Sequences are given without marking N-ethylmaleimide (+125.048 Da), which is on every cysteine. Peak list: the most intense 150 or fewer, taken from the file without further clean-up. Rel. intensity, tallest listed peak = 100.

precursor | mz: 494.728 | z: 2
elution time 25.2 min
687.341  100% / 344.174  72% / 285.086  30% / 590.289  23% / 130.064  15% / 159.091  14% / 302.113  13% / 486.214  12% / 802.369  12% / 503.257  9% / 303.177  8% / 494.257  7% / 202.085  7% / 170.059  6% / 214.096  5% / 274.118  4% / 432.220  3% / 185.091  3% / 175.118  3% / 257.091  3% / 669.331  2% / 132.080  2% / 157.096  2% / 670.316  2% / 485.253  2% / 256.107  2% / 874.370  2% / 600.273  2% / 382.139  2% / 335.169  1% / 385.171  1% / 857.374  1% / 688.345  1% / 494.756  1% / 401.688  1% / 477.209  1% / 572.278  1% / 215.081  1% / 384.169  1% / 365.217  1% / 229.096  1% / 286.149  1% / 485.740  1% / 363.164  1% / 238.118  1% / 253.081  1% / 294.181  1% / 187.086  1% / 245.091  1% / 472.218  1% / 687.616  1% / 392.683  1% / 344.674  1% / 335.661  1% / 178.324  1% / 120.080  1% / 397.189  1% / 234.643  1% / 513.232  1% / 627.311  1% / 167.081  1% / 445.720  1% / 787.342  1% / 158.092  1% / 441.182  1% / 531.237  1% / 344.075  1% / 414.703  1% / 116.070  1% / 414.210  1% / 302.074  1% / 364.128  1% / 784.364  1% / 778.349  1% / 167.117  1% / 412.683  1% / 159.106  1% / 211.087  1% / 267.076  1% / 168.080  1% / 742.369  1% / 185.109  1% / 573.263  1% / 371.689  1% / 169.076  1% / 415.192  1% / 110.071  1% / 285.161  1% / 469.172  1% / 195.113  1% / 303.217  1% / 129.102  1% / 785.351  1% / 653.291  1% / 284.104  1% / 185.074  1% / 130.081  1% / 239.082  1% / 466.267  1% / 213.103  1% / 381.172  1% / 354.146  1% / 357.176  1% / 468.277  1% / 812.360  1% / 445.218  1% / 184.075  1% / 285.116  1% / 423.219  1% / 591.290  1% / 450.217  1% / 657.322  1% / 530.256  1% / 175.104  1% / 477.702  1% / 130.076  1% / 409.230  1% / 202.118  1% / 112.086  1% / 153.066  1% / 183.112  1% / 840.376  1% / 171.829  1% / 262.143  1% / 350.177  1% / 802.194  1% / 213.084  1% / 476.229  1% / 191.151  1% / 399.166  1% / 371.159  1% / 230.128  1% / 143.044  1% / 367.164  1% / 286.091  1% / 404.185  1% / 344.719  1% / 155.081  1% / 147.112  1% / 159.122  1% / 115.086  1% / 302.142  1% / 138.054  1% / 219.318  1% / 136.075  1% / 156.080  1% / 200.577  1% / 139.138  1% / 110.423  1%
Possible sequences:
  WDPSAEQR (prob. 0.99)
Formula: C42H61N13O15
Calculated mass: 987.4410 Da
Share of listed intensity explained: 71%
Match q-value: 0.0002
Order not fixed by the main ion series: none
Fragment ions: immonium R-NH3 = 112.086, int. PS-CO = 157.096, y1-NH3 = 158.092, immonium W = 159.091, int. PS-H2O = 167.081, y1 = 175.118, int. PS = 185.091, a2 = 274.118, b2-H2O = 284.104, y2-NH3 = 286.149, b2 = 302.113, y2 = 303.177, y6-H2O++ = 335.169, y6-NH3++ = 335.661, y6++ = 344.174, y6++ M+1 = 344.674, int. PSAE = 385.171, y7-H2O++ = 392.683, b3 = 399.166, y7++ = 401.688, y3-H2O = 414.210, y3-NH3 = 415.192, y3 = 432.220, parent-NH3++ = 486.214, y4 = 503.257, int. PSAEQ = 513.232, y5-H2O = 572.278, y5-NH3 = 573.263, y5 = 590.289, y5 M+1 = 591.290, y6-H2O = 669.331, y6-NH3 = 670.316, y6 = 687.341, y6 M+1 = 688.345, y7-H2O = 784.364, y7 = 802.369

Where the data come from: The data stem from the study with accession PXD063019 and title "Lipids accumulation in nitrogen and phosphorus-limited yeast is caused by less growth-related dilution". The study's record names Yarrowia lipolytica and Rhodotorula toruloides. Sample details: strain: IFO0880; material: cells; method: label-free data-dependent acquisition, Orbitrap Fusion Lumos. The enzyme used for digestion was trypsin. Fragmentation type: HCD.